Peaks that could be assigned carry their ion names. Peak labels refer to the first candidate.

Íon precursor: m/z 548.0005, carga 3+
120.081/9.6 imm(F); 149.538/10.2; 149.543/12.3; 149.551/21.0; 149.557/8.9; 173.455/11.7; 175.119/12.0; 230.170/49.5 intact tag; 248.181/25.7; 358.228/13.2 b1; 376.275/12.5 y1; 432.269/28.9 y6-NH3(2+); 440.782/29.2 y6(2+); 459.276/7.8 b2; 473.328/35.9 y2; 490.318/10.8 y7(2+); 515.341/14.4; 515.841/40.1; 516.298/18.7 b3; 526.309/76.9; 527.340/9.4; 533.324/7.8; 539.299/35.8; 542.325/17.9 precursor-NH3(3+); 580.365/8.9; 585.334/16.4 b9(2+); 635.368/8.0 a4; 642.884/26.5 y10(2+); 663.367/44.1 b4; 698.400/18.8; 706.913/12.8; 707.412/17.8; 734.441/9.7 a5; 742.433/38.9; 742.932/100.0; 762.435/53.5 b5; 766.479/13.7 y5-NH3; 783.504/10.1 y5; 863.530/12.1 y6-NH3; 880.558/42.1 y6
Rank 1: [TMT6plex]-QTGFVPPGRPK[TMT6plex]
Reliability: 99%
Close rivals: n/a
PTMs: a TMT 6/10/11-plex tag on the N-terminus and a TMT 6/10/11-plex tag on K11; Molecular formula: C70[13C]8H126N18[15N]2O18; Monoisotopic mass: 1640.9768 Da; Precursor mass error: +1.7 ppm; Share of listed intensity explained: 49%; Bond coverage: 8 of 10; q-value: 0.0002; Source protein: Exocyst complex component 3 (EXOC3, O60645); Position in protein: 232-242; Taxon: Homo sapiens; Observed mass: 1640.980 Da; Order taken from the database: P7-R9

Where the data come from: Source species: Homo sapiens. Sample conditions: material: sperm from semen; clinical group: normal. Protease for the digest: trypsin. Mass spectrometer Orbitrap Fusion, fragmentation HCD.